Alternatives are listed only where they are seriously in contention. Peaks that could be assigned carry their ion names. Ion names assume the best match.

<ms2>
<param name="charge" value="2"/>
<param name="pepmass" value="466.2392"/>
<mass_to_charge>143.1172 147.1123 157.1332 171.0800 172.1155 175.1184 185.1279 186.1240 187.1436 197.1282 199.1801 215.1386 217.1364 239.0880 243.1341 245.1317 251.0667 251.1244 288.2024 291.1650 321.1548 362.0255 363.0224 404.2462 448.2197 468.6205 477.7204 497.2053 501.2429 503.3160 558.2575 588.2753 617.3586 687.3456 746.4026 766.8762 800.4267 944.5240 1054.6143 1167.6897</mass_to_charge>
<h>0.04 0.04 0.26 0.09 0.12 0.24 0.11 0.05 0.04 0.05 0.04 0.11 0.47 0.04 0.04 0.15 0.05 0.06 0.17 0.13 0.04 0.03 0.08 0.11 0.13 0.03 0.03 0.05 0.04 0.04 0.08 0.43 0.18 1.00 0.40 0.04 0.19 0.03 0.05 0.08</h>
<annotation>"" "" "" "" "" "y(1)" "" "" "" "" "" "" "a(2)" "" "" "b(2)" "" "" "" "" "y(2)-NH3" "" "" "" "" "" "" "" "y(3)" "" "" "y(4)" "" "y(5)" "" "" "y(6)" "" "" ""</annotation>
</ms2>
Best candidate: MLVSYYR (firm)
PTMs: none; Elemental formula: C43H66N10O11S; Monoisotopic mass: 930.4633 Da; Precursor error: +0.6 ppm; Species: Homo sapiens

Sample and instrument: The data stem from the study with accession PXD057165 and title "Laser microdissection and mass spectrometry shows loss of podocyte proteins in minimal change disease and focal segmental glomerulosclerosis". Sample origin: Homo sapiens. Experimental condition: material: kidney glomeruli (laser-microdissected, FFPE biopsy); clinical group: membranous nephropathy. The peptides come from proteins digested with trypsin. What were the spectra measured on? Q Exactive.